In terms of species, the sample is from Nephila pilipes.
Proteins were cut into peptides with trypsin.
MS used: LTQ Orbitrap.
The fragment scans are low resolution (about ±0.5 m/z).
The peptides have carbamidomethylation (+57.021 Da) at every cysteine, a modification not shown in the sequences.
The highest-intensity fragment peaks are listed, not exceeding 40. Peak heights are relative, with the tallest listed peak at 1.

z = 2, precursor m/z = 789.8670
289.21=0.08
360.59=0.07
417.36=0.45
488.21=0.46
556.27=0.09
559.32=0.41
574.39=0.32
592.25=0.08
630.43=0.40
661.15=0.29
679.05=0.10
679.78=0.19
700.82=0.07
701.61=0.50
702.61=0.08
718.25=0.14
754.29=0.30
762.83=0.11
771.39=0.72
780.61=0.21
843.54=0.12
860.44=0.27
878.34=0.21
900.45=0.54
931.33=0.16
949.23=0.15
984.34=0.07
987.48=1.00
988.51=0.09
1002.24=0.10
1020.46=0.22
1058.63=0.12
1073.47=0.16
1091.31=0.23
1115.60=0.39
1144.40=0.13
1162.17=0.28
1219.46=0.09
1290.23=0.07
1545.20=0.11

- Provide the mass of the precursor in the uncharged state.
  Applying (m/z − 1.00728) × 2 yields 1577.719 Da.

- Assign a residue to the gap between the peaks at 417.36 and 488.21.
  A residue mass of 71.04, that of alanine (A), matches the observed gap of 70.85.

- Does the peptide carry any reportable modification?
  No reportable modification.

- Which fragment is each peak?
  289.21 [y3], 417.36 [y5], 488.21 [y6], 559.32 [y7], 630.43 [y8], 701.61 [y9], 843.54 [y11], 900.45 [y12], 987.48 [y13], 1058.63 [y14], 1115.60 [y15], 679.78 [y18++], 592.25 [b7], 679.05 [b8], 878.34 [b11], 949.23 [b12], 1020.46 [b13], 1091.31 [b14], 1219.46 [b16], 574.39 [b7-H2O], 661.15 [b8-H2O], 718.25 [b9-H2O], 860.44 [b11-H2O], 931.33 [b12-H2O], 1002.24 [b13-H2O], 1073.47 [b14-H2O], 1144.40 [b15-H2O], 702.61 [y9 isotope], 988.51 [y13 isotope]

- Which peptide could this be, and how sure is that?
  GYGGEGASGAAAAAAGAGGR (confidence 99%)

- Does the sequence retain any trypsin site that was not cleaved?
  None.